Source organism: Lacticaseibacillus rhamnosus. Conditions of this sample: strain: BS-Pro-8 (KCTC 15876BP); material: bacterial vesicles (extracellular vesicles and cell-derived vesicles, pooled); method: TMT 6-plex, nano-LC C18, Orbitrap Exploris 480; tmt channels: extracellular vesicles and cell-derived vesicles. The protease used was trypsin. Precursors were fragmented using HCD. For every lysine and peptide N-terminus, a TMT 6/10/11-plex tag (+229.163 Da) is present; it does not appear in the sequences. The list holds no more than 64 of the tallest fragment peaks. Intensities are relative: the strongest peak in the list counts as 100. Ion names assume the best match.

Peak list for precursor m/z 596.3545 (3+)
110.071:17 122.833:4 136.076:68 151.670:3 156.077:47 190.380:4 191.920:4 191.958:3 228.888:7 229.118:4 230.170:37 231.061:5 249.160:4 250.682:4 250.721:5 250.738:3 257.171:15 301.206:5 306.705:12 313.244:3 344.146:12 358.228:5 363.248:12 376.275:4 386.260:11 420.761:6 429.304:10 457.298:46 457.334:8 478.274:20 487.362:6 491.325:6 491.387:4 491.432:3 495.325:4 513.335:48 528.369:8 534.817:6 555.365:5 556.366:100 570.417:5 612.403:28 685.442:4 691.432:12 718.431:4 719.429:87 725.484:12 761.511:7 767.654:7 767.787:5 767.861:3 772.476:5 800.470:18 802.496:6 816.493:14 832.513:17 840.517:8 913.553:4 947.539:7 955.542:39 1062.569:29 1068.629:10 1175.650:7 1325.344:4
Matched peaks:
110.071 imm. H
136.076 imm. Y
156.077 y1
229.118 IN(deam) internal
230.170 whole tag
231.061 N(deam)D internal
257.171 y2^2+
301.206 b1
306.705 y3^2+
344.146 IN(deam)D internal
358.228 b2
363.248 y4^2+
420.761 y5^2+
429.304 a3
457.298 b3
457.334 VK internal
478.274 y6^2+
495.325 y2-18
513.335 y2
528.369 a4
534.817 y7^2+
556.366 b4
570.417 IVK internal
612.403 y3
685.442 DIVK internal
691.432 a5
719.429 b5
725.484 y4
816.493 b11^2+
832.513 b6
840.517 y5
947.539 b7
955.542 y6
1062.569 b8
1068.629 y7
1175.650 b9
Proposed peptides:
- AGVVYIN(deam)DIVKH | 0.99
Molecular formula: C77[13C]8H137N17[15N]2O22
Intensity explained: 84%
Cleavages seen: 11 of 11
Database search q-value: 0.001
Order not fixed by the main ion series: none